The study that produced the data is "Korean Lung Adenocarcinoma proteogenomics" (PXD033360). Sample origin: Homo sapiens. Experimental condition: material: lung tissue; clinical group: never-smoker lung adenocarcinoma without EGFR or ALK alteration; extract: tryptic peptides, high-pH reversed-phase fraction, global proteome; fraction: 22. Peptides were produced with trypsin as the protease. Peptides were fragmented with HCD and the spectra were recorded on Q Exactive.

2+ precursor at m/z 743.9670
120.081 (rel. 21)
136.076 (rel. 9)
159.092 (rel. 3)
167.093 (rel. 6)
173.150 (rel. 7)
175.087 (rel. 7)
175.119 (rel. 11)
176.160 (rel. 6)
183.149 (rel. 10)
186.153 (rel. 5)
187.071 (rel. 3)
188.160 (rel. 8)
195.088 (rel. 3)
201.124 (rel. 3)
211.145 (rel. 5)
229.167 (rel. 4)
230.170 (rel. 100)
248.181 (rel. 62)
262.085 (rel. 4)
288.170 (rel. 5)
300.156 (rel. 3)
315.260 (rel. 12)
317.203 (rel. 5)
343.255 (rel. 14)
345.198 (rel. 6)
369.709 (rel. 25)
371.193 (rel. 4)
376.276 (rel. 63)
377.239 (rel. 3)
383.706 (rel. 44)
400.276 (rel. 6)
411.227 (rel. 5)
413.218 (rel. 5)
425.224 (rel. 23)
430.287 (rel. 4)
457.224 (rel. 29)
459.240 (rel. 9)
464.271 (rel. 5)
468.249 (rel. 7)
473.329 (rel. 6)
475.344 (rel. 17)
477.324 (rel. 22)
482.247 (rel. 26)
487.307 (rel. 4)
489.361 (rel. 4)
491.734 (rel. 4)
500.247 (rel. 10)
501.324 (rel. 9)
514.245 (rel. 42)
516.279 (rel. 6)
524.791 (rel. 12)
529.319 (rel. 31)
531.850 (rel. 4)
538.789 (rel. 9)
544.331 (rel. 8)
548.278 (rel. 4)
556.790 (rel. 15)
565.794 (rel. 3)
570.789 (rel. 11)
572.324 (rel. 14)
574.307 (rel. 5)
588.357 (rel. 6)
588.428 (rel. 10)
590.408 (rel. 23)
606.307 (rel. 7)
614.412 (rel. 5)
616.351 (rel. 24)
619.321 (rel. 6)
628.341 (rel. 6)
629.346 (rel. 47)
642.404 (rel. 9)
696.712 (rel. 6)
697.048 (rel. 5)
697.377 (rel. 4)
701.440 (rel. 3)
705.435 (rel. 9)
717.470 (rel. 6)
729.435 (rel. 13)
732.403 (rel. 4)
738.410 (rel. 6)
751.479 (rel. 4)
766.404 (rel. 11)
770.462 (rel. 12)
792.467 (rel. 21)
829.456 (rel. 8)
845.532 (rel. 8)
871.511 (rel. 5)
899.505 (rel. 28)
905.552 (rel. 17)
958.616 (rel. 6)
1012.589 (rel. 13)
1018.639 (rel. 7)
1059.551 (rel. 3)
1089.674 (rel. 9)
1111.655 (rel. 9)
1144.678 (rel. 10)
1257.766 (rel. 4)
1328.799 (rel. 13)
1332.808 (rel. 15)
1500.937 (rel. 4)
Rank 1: [+229.1629]-LGEIQEIVK[+229.1629] [0.99]
Share of listed intensity explained: 32%; Bond coverage: 8 of 8; Source protein: Coatomer subunit beta' (COPB2, P35606); Position in protein: 517-525; Organism: Homo sapiens; Observed mass: 1485.919 Da; Cleavage: one end was not made by the enzyme; Residues the ladder does not order: none
Identified fragments: y1 at 376.276, y2 at 475.344, y3 at 588.428, y4 at 717.470, y5 at 845.532, y6 at 958.616, y7^2 at 544.331, y8 at 1144.678, b1 at 343.255, b2 at 400.276, b3 at 529.319, b4 at 642.404, b5 at 770.462, b6 at 899.505, b7 at 1012.589, b8 at 1111.655, a1 at 315.260, a3 at 501.324, a4 at 614.412, a6 at 871.511, internal-GEI at 300.156, internal-EIQ at 371.193, cleaved tag at 230.170